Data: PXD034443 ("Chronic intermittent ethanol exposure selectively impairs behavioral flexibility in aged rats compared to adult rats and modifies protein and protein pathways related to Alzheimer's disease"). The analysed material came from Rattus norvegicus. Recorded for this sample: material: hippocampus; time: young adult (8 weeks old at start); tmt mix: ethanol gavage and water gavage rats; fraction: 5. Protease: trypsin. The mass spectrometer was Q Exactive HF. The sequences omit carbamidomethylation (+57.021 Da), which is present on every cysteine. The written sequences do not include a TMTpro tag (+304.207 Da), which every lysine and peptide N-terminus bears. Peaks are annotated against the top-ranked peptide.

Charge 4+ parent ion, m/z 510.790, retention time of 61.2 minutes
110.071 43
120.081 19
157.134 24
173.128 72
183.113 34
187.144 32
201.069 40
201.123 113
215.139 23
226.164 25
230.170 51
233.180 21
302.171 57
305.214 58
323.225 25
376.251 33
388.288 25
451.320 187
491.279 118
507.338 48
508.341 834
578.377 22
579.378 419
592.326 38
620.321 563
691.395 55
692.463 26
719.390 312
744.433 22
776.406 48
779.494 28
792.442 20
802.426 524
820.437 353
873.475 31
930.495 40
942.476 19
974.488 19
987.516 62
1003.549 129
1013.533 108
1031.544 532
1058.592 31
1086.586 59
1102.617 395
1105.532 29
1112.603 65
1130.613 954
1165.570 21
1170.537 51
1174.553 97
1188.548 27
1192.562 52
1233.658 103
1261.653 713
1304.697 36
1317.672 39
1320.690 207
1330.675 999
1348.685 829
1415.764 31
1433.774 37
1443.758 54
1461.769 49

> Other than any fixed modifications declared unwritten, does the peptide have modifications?
No modifications to list.

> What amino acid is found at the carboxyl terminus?
K, lysine.

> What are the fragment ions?
internal-TV-CO 173.128
internal-TV-H2O 183.113
internal-TV 201.123
y1++ 226.164
whole tag 305.214
y1 451.320
y2 508.341
y3 579.378
y4 692.463
b4 744.433
y5 779.494
b5 873.475
b6 930.495
a7 1003.549
b7-H2O 1013.533
b7 1031.544
a8 1102.617
b8-H2O 1112.603
b8 1130.613
a9 1233.658
b9 1261.653
a10 1320.690
b10-H2O 1330.675
b10 1348.685
a11 1433.774
b11-H2O 1443.758
b11 1461.769

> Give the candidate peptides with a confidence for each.
1. RPGEEGTVMSLAGK [99%]

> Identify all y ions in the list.
y1, y2, y3, y4 and y5.

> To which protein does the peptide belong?
Translocase of outer mitochondrial membrane 40 (Tomm40, A0ABK0LG66), residues 267 to 280.

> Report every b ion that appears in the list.
b4, b5, b6, b7, b8, b9, b10 and b11.